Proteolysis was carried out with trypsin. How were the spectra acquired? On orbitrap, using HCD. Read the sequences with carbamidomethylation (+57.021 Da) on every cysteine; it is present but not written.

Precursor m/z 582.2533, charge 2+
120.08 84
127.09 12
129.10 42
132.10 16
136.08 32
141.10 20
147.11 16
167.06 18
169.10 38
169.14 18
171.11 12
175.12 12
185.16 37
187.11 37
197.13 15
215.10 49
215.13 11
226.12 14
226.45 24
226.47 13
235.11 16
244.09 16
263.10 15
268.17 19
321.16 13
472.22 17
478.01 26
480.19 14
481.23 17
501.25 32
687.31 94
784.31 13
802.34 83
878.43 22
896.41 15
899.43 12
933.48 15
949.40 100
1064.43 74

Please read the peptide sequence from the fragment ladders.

A precursor at m/z 582.2533 with charge 2+ means a neutral mass of 1162.492 Da.

y series, C-terminal end first, starting from the mass of water plus a proton (19.018):
y1 175.12: +156.10 = R
y3 501.25: +326.13 = maybe Y + Y
y? 687.31: +186.06 = possibly W, or A + D, or E + G
y? 802.34: +115.03 = D
y? 949.40: +147.06 = F
y? 1064.43: +115.03 = D
From: last y ion; to: whole peptide (MH+); difference: 99.07 = V

These singly charged ions give only part of the sequence: VDFD[186.06 Da][326.13 Da]R.

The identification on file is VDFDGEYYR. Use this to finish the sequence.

The gap of 186.06 is GE, calculated 186.064.
The gap of 326.13 is YY, calculated 326.127.
Calculated mass 1162.493 Da; observed 1162.492 Da.

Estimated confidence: high, 99%
Peak identities: 175.12: y1, 501.25: y3, 687.31: y5, 802.34: y6, 949.40: y7, 1064.43: y8, 215.10: b2, 187.11: a2, 235.11: int DF-28, 263.10: int DF, 120.08: imm. F, 136.08: imm. Y